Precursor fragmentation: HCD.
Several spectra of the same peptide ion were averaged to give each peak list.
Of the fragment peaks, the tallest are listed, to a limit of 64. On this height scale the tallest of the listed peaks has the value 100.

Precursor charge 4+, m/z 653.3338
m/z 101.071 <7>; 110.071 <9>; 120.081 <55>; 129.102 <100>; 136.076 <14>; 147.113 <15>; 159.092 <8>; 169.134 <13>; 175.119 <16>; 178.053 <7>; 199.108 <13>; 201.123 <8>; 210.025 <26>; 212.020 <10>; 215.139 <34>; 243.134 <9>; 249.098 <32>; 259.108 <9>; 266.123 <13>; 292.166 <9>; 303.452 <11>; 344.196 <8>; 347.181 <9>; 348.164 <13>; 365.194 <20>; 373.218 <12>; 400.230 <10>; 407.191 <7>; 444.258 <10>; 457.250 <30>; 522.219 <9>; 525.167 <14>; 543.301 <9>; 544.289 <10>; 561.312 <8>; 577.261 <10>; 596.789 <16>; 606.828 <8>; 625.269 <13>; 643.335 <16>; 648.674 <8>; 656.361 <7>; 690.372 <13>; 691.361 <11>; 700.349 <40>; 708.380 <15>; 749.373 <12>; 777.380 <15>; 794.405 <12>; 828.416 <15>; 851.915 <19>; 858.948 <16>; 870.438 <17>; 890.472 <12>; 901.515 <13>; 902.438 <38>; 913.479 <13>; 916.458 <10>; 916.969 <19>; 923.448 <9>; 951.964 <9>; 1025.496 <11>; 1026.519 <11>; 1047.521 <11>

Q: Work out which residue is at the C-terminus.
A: Arginine (R)

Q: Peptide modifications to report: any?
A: Yes, it carries oxidation on M11.

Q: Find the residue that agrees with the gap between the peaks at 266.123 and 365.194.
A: The spacing comes out at 99.071. That corresponds to valine (V), residue mass 99.068.

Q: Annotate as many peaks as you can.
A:
  175.119 y1 +R
  373.218 y3 +PT
  444.258 y4 +A
  777.380 y7 +GEF
  890.472 y8 +L
  606.828 y11^2 +GHK
  656.361 y12^2 +V
  794.405 y14^2 +EM[Oxidation]
  851.915 y15^2 +D
  902.438 y16^2 +T
  951.964 y17^2 +V
  1025.496 y18^2 +F
  749.373 y20^3 +PV
  266.123 b2 +QH
  365.194 b3 +V
  561.312 b5 +PV
  708.380 b6 +F
  870.438 y16-CH4SO^2
  249.098 b2-NH3
  347.181 b3-H2O
  348.164 b3-NH3
  543.301 b5-H2O
  544.289 b5-NH3
  690.372 b6-H2O
  691.361 b6-NH3
  101.071 a1
  199.108 internal PT
  201.123 internal VT
  344.196 internal PVF
  110.071 imm(H)
  120.081 imm(F)

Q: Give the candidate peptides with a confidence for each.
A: QHVPVFVTDEM[Oxidation]VGHKLGEFAPTR
Est. probability: 99%